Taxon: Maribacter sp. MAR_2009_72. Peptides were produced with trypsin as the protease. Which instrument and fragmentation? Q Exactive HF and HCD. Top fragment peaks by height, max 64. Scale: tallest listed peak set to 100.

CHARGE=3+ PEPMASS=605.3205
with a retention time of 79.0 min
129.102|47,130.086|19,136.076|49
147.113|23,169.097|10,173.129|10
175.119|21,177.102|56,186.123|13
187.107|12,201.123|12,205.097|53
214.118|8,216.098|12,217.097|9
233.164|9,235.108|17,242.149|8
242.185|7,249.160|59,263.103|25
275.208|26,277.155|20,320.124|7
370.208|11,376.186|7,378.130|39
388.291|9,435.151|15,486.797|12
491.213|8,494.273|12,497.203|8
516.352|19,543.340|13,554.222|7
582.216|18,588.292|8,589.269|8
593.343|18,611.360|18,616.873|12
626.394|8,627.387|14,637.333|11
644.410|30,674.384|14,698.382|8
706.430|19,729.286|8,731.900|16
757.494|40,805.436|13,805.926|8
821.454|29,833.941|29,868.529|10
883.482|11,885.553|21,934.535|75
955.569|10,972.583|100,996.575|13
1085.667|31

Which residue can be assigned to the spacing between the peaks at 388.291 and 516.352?
The gap amounts to 128.061; the matching residue is glutamine (Q) at residue mass 128.059.

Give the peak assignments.
129.102 [y1-H2O] | 130.086 [y1-NH3] | 147.113 [y1] | 173.129 [int. LS-CO] | 177.102 [a2] | 201.123 [int. LS] | 205.097 [b2] | 216.098 [int. SQ] | 235.108 [int. FD-CO] | 242.149 [int. QI] | 242.185 [int. IK] | 263.103 [int. FD] | 275.208 [y2] | 320.124 [int. GFD] | 370.208 [int. QIQ] | 376.186 [int. DFL] | 378.130 [int. FDD] | 388.291 [y3] | 435.151 [int. GFDD] | 486.797 [y8++] | 491.213 [int. DDFL] | 516.352 [y4] | 543.340 [y9++] | 554.222 [a5] | 582.216 [b5] | 616.873 [y10++] | 627.387 [y5-NH3] | 644.410 [y5] | 674.384 [y11++] | 729.286 [b6] | 731.900 [y12++] | 757.494 [y6] | 805.436 [y13++] | 833.941 [y14++] | 868.529 [y7-NH3] | 885.553 [y7] | 955.569 [y8-NH3] | 972.583 [y8] | 1085.667 [y9]

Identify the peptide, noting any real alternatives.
{"FGFDDFLSQIQQIKK": 0.99}